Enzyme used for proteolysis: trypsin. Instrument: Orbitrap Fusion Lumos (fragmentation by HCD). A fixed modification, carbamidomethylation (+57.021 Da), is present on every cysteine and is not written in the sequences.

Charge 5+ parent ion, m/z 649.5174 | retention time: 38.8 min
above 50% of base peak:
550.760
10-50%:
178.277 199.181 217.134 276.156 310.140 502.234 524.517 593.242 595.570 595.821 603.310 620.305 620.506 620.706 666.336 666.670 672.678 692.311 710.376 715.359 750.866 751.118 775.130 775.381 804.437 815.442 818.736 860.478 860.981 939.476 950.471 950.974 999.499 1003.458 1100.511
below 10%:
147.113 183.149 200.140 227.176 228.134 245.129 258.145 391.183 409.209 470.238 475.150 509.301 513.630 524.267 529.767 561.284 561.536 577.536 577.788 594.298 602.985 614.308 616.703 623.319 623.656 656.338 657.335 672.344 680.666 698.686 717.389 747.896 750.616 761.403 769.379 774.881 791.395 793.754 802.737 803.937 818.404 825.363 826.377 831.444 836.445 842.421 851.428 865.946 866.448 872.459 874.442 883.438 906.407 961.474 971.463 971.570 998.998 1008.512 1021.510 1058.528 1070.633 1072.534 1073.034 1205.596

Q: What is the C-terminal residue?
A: Lysine (K).

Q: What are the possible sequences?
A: FPGLYRTGEPSPPHDILHEPPDVVSDDEK (secure, 99%)

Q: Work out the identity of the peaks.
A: 147.113: y1; 217.134: a2; 245.129: b2; 258.145: y2-18; 276.156: y2; 310.140: internal-PPD; 391.183: y3; 409.209: internal-PPDV; 502.234: y9^2+; 550.760: y10^2+; 593.242: y5; 594.298: b11-18^2+; 672.344: b18^3+; 672.678: b18^3+ M+1; 692.311: y6; 715.359: b19^3+; 818.404: b22^3+; 818.736: b22^3+ M+1; 851.428: b23^3+; 906.407: y8; 939.476: b17^2+; 971.463: y17^2+; 998.998: b18-18^2+; 999.499: b18-17^2+; 1003.458: y9; 1021.510: b9; 1072.534: b19^2+; 1073.034: b19^2+ M+1; 1100.511: y10; 1205.596: b11

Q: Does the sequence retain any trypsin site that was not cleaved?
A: 1: after R6.